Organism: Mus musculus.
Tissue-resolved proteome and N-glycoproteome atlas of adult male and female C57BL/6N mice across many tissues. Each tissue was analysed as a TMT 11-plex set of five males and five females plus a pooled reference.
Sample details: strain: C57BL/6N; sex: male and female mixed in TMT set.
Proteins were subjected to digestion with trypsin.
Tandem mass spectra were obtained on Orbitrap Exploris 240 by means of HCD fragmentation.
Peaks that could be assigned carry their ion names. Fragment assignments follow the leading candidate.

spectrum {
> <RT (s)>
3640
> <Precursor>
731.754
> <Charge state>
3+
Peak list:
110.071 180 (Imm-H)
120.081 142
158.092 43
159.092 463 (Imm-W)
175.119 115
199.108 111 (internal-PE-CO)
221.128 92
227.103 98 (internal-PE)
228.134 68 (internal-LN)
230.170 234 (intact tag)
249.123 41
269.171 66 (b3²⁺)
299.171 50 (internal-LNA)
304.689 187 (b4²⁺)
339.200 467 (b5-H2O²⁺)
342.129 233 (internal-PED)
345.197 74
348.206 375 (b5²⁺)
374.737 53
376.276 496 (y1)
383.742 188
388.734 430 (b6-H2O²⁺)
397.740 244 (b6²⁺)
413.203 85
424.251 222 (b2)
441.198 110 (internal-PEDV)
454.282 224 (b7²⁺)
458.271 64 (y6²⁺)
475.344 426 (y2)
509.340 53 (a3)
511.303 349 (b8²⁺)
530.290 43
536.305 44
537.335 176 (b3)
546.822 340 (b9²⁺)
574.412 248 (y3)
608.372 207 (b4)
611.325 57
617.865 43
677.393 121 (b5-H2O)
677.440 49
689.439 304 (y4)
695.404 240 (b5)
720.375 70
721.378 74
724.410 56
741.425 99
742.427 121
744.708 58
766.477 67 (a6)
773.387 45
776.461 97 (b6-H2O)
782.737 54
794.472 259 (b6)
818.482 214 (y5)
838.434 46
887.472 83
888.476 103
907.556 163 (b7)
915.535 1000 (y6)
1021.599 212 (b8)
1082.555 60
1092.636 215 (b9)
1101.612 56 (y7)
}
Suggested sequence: (tmt)-GHIASVLNAWPEDVVK(tmt)
Estimated confidence: firm
Other possibilities: -
Mods: a TMT 6/10/11-plex tag on the N-terminus and a TMT 6/10/11-plex tag on K16
Elemental formula: C95[13C]8H163N23[15N]2O27
Explained intensity: 82%
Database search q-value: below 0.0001
Organism: Mus musculus
Precursor neutral mass: 2192.240 Da